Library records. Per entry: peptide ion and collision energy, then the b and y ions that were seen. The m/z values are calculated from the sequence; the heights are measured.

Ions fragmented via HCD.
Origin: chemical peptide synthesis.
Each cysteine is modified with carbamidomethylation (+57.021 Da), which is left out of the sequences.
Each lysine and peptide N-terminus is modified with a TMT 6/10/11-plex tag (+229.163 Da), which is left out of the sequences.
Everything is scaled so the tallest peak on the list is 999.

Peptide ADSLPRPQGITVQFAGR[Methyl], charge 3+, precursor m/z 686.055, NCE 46
189.135 450 y1
246.156 110 y2
301.207 160 b1
317.193 100 y3
416.234 889 b2
435.256 50 b6(2+)
464.262 130 y4
503.266 999 b3
547.811 30 b8(2+)
576.322 170 b9(2+)
592.320 130 y5
594.330 20 y11(2+)
616.350 539 b4
632.864 90 b10(2+)
683.388 260 b11(2+)
691.389 120 y6
713.403 50 b5
720.907 60 y13(2+)
732.922 50 b12(2+)
777.449 20 y14(2+)
792.436 160 y7
796.952 70 b13(2+)
820.965 80 y15(2+)
870.486 10 b14(2+)
905.520 40 y8
962.542 170 y9
1090.600 70 y10
1094.616 20 b8
1187.653 320 y11

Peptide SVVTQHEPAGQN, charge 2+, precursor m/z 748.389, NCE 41
133.061 20 y1
261.119 30 y2
317.202 130 b1
318.141 20 y3
389.178 40 y4
416.271 340 b2
441.256 130 b6(2+)
486.231 170 y5
505.777 170 b7(2+)
515.339 440 b3
554.303 70 b8(2+)
589.822 20 b9(2+)
616.387 430 b4
744.445 999 b5
881.504 200 b6
1010.547 130 b7

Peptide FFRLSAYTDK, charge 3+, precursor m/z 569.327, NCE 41
340.708 180 b3(2+)
376.276 999 y1
377.239 170 b1
397.250 20 b4(2+)
440.766 60 b5(2+)
476.284 50 b6(2+)
491.303 310 y2
524.307 110 b2
557.816 50 b7(2+)
592.350 380 y3
608.340 30 b8(2+)
665.372 40 y9(2+)
665.853 360 b9(2+)
680.408 20 b3
755.414 180 y4
793.492 150 b4
826.451 80 y5
913.483 90 y6
951.561 30 b6
1026.567 40 y7

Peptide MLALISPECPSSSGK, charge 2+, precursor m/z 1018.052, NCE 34
361.211 470 b1
376.276 150 y1
433.297 170 y2
474.295 470 b2
476.242 10 y7(2+)
520.329 130 y3
545.332 909 b3
589.290 30 y9(2+)
607.361 110 y4
632.806 10 y10(2+)
658.416 999 b4
694.393 30 y5
771.500 539 b5
791.446 410 y6
858.532 350 b6
951.477 150 y7
1080.519 30 y8
1084.627 30 b8
1177.572 340 y9
1244.658 20 b9
1264.604 270 y10
1377.688 70 y11
1490.772 40 y12
1561.809 20 y13

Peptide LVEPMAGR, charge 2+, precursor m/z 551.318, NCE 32
175.119 599 y1
232.140 70 y2
303.178 60 y3
343.254 460 b1
442.323 230 b2
531.271 909 y5
571.365 999 b3
660.313 170 y6
668.418 90 b4
759.382 539 y7
799.459 280 b5
870.496 220 b6
927.517 240 b7